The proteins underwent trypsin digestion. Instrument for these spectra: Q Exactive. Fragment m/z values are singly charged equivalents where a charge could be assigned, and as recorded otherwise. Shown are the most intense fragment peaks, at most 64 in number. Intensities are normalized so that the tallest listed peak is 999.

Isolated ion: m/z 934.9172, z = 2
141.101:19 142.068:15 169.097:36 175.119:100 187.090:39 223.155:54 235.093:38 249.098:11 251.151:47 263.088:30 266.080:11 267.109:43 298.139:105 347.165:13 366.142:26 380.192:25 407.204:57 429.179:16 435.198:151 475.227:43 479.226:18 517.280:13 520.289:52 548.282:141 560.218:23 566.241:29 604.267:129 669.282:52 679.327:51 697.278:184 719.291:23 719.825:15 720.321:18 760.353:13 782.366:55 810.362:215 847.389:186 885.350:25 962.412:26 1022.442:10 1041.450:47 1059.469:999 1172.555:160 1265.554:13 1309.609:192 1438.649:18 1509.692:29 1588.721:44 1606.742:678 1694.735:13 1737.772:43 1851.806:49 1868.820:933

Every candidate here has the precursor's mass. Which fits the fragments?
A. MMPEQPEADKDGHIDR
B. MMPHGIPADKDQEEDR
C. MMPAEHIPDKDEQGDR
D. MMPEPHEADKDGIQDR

MMPAEHIPDKDEQGDR (C). For the b and y ions, the match counts are 6 for A, 6 for B, 22 for C and 6 for D.

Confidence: 99%
Peak labels: 1059.469 y(9), 1868.820 precursor, 1606.742 y(14), 810.362 b(7), 1309.609 y(11), 847.389 y(7), 697.278 b(6), 1172.555 y(10), 435.198 PAEH internal, 548.282 PAEHI internal, 604.267 y(5), 298.139 PAE internal, 175.119 y(1), 782.366 a(7), 223.155 HI-CO internal, 669.282 a(6), 1041.450 y(9)-H2O, 251.151 HI internal, 1588.721 y(14)-H2O, 475.227 y(4), 267.109 EH internal, 1737.772 y(15), 235.093 a(2), 169.097 PA internal, 263.088 b(2), 1509.692 y(13), 962.412 y(8), 380.192 EHI internal, 560.218 b(5), 719.291 y(6), 141.101 PA-CO internal, 1438.649 y(12), 720.321 y(12)^2 13C, 429.179 MPAE internal, 719.825 y(12)^2, 1694.735 b(15), 347.165 y(3), 1265.554 b(11), 249.098 EH-H2O internal, 1022.442 b(9)